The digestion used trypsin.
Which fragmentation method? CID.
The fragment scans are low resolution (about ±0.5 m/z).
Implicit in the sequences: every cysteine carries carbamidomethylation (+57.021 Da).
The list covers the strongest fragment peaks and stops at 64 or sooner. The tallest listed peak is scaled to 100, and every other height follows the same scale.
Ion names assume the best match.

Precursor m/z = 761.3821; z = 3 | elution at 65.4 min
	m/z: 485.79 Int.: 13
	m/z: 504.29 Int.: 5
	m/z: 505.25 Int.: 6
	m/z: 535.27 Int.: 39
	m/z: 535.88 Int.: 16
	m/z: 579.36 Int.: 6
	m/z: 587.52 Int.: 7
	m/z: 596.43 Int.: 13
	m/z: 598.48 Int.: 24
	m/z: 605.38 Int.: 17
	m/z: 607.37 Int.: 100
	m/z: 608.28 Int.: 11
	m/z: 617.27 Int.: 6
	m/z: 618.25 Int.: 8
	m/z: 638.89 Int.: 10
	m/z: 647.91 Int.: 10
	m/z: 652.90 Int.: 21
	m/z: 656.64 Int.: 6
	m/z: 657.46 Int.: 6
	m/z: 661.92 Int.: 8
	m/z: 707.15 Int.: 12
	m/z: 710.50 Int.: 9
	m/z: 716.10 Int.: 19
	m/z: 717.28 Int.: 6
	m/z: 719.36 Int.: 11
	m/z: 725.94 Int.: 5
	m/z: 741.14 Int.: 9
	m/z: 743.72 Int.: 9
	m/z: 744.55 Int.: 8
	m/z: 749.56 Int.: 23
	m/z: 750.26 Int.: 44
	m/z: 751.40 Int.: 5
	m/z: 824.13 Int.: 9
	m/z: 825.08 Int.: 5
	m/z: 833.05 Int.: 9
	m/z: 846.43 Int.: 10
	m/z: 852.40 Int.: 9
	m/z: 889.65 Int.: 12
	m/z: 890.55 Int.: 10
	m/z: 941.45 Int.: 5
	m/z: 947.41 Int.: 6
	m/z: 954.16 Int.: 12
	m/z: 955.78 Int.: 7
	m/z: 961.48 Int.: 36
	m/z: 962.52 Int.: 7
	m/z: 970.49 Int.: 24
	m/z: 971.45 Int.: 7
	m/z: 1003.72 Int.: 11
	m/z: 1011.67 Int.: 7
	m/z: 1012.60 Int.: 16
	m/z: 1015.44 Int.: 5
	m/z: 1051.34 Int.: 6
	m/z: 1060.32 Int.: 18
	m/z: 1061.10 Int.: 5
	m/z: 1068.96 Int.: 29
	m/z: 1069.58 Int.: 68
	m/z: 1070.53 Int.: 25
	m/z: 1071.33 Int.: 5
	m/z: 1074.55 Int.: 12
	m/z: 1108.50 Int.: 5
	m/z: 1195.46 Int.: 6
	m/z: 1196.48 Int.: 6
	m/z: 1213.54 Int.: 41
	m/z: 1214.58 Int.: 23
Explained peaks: b9 2+ 485.79, y4 505.25, b10 2+ 535.27, y10 2+ 607.37, y5 618.25, b13 2+ 716.10, b14-H2O 2+ 750.26, b15-H2O 2+ 824.13, b15 2+ 833.05, y7 852.40, b16 2+ 889.65, b17 2+ 954.16, b9 970.49, b9 M+1 971.45, b18 2+ 1011.67, y8 1015.44, b10 1069.58, b10 M+1 1070.53, y10 1213.54, y10 M+1 1214.58
Sequence: KGPAPYNLEVPTYSFLEDNK - fairly confident
Formula: C105H156N24O33
Theoretical neutral mass: 2281.1267 Da
Precursor mass error: -1.0 ppm
Bond coverage: 8 of 19
Observed mass: 2281.124 Da
Stretches of unproven order: K1-E9, P11-T12, S14-F15, N19-K20